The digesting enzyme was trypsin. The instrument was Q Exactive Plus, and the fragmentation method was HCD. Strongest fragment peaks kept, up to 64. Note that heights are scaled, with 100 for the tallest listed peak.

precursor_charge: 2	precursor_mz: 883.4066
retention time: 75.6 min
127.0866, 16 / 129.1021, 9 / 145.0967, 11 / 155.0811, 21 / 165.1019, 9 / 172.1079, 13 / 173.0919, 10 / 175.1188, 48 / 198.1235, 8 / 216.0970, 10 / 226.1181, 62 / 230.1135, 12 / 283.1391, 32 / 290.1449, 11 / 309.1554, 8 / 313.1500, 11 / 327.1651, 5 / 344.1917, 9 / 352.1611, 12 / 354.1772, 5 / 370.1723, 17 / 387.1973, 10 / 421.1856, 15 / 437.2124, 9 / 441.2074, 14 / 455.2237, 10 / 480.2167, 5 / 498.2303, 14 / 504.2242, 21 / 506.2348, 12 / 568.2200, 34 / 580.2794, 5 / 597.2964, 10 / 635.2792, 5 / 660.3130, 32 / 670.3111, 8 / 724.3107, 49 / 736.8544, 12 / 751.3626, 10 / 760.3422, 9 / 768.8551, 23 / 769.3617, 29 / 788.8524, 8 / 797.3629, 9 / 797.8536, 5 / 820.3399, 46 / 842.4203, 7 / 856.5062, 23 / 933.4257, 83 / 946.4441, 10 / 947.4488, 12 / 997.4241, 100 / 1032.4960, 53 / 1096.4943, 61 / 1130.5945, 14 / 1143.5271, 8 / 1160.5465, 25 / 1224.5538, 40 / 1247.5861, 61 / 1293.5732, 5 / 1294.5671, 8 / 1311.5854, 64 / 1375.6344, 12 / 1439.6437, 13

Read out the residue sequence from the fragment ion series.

From precursor m/z 883.4066 and charge 2+, the neutral mass comes to 1764.799 Da.

Reading from the C-terminal end, the y series starts at water plus a proton (19.018):
y1 175.1188: +156.1010 = R
y2 290.1449: +115.0261 = D
y3 421.1856: +131.0407 = M
y4 568.2200: +147.0344 = M(+15.99)
y(n) 724.3107: +156.0907 = perhaps R, or G + V (order unknown)
y(n) 997.4241: +273.1134 = perhaps C(+57.02) + L/I, or S + W (order unknown)
y(n) 1096.4943: +99.0702 = V
y(n) 1224.5538: +128.0595 = Q
y(n) 1311.5854: +87.0316 = S
y(n) 1439.6437: +128.0583 = Q
Going from the last y ion to the whole peptide (MH+): 326.16 = residues not identified by this step

Reading the b ions from the N-terminus, with a proton (1.007) as the start:
b2 173.0919: +172.0846 = perhaps A + T (order unknown)
b3 230.1135: +57.0216 = G
b4 327.1651: +97.0516 = P
b5 455.2237: +128.0586 = Q
b7 670.3111: +215.0874 = perhaps N + T, or Q + S (order unknown)

Putting the steps together: {172.0846}GPQSQV{273.1134}{156.0907}M(ox)MDR. This is not a full sequence.

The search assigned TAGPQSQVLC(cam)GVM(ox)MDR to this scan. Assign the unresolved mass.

- TA: calculated 172.085, observed 172.0846
- LC(cam): calculated 273.115, observed 273.1134
- GV: calculated 156.090, observed 156.0907
Peptide mass: 1764.796 Da (calculated).

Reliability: good, 95%
Peak annotations: {"145.0967": "a2", "155.0811": "b2-H2O", "173.0919": "b2", "175.1188": "y1", "198.1235": "internal PQ-CO", "216.0970": "internal QS", "226.1181": "internal PQ", "230.1135": "b3", "283.1391": "internal GPQ", "290.1449": "y2", "309.1554": "b4-H2O", "313.1500": "internal PQS", "327.1651": "b4", "354.1772": "internal AGPQ", "370.1723": "internal GPQS", "421.1856": "y3", "437.2124": "b5-H2O", "441.2074": "internal PQSQ", "455.2237": "b5", "504.2242": "y4-CH4SO", "568.2200": "y4", "660.3130": "y6-CH4SO", "670.3111": "b7", "724.3107": "y6", "736.8544": "y13-CH4SO²⁺", "760.3422": "y13-NH3²⁺", "768.8551": "y13²⁺", "769.3617": "y13²⁺ iso1", "788.8524": "y14-NH3²⁺", "797.3629": "y14²⁺", "820.3399": "y7-CH4SO", "933.4257": "y8-CH4SO", "997.4241": "y8", "1032.4960": "y9-CH4SO", "1096.4943": "y9", "1160.5465": "y10-CH4SO", "1224.5538": "y10", "1247.5861": "y11-CH4SO", "1293.5732": "y11-H2O", "1294.5671": "y11-NH3", "1311.5854": "y11", "1439.6437": "y12"}